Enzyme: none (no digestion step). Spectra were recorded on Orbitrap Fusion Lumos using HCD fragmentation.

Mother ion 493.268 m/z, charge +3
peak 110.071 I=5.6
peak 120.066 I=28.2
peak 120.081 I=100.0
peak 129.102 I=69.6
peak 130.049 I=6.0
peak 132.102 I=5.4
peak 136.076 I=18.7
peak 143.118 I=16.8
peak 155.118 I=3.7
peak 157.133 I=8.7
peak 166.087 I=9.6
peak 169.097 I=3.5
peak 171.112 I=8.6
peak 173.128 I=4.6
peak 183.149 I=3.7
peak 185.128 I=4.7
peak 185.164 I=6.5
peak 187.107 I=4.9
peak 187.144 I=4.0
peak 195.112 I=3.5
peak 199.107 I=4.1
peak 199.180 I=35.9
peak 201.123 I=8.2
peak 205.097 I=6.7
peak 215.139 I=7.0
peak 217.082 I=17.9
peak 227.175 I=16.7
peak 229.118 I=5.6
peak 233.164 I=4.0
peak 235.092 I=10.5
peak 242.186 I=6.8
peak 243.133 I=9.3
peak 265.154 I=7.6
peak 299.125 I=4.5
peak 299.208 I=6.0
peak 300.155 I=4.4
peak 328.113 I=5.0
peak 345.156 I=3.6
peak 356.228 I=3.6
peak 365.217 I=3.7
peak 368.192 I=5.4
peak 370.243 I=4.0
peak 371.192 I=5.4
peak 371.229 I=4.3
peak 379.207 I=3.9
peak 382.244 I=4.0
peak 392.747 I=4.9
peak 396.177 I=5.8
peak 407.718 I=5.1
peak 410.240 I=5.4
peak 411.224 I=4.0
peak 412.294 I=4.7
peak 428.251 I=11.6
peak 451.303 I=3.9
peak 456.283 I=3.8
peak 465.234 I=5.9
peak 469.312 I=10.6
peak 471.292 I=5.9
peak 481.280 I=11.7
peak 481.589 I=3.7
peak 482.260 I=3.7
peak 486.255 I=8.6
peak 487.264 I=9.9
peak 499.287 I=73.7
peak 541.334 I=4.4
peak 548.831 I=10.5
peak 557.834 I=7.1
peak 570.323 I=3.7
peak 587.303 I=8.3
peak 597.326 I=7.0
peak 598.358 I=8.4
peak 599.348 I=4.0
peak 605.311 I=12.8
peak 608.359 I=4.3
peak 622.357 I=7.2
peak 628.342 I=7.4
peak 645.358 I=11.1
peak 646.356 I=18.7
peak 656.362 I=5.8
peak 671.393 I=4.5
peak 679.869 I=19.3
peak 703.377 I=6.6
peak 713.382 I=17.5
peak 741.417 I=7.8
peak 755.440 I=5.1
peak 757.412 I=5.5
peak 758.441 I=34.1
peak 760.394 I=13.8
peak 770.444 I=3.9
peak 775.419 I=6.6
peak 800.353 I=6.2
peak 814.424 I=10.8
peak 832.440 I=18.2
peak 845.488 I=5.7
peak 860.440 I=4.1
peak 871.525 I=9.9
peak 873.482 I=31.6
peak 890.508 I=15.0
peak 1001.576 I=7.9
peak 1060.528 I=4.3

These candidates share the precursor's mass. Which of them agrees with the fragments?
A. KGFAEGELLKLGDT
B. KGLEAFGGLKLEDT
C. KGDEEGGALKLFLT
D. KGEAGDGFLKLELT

Answer B: KGLEAFGGLKLEDT. For the b and y ions, the match counts are 4 for A, 16 for B, 2 for C and 2 for D.

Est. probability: 0.99
Explained peaks: 120.081: immonium F, 499.287: b5, 873.482: b9, 120.066: y1, 679.869: b13^2, 646.356: b6, 832.440: y8, 217.082: y2-H2O, 143.118: int(GL-CO), 760.394: b8, 605.311: y5, 481.280: b5-H2O, 428.251: b4, 814.424: y8-H2O, 235.092: y2, 548.831: b11-H2O^2, 487.264: precursor-H2O^3, 243.133: int(LE), 486.255: int(KLED), 171.112: int(GL), 587.303: y5-H2O, 1001.576: b10, 628.342: b6-H2O, 622.357: b12^2, 557.834: b11^2, 215.139: int(LE-CO), 242.186: int(LK), 205.097: int(FG), 703.377: b7, 775.419: y7, 299.208: b3, 471.292: a5, 845.488: a9, 757.412: y7-H2O, 371.192: int(GLEA), 410.240: b4-H2O, 407.718: y8-H2O^2, 412.294: int(GLKL), 300.155: int(GLE), 371.229: int(KLE), 411.224: b4-NH3, 379.207: y7-H2O^2, 482.260: b5-NH3, 356.228: int(GGLK), 169.097: b2-NH3